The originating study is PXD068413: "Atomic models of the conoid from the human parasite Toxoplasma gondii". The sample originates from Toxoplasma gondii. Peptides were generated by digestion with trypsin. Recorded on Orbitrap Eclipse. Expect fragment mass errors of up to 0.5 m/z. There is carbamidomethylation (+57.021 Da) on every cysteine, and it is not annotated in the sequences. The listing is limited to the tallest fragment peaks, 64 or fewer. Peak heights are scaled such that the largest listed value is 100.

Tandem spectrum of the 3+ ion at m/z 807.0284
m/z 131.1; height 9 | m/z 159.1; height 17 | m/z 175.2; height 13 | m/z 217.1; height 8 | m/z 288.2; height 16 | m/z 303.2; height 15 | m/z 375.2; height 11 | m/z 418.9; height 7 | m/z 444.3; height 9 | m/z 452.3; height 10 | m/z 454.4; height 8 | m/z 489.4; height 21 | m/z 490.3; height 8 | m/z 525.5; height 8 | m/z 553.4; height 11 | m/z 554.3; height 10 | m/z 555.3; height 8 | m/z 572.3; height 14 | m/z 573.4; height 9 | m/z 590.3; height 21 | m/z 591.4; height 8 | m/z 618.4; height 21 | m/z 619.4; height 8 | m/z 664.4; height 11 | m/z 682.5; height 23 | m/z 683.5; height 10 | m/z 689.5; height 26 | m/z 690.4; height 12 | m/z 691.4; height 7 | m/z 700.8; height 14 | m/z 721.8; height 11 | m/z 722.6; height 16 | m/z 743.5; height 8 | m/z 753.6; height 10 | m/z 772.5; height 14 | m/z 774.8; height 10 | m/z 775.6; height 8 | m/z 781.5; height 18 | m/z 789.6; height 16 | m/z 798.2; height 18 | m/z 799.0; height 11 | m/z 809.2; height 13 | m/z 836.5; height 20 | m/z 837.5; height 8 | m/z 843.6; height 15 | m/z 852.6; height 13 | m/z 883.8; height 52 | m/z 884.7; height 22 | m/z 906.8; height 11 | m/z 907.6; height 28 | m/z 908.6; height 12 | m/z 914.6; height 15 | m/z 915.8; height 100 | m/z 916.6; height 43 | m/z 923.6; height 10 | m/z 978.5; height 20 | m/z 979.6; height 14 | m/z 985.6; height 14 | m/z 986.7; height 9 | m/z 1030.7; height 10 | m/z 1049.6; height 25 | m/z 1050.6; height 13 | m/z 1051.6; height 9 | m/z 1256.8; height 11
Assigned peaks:
  131.1 a2
  159.1 b2
  175.2 y1
  217.1 y3^2
  288.2 b3
  303.2 y2
  375.2 b4
  418.9 y7^2
  444.3 b5-18
  454.4 y8^2
  489.4 y4
  490.3 y4+i
  525.5 y10^2
  590.3 b6
  591.4 b6+i
  618.4 y5
  619.4 y5+i
  689.5 y6
  690.4 y6+i
  836.5 y7
  837.5 y7+i
  907.6 y8
  908.6 y8+i
  915.8 y17^2
  978.5 y9
  985.6 b20-18^2
  1049.6 y10
  1050.6 y10+i
Assignment: SAESSQPPQETEVAAAM[Oxidation]AEGEQR (99%)
Molecular formula: C96H155N29O42S
Explained intensity: 49%
Bonds covered: 14 of 22
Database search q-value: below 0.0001
From protein: Transmembrane protein (TGME49_287270, A0A125YH90)
Protein positions: 463-485
Species: Toxoplasma gondii
Measured neutral mass: 2418.063 Da
Stretches of unproven order: S1-A2, S5-Q6, P7-V13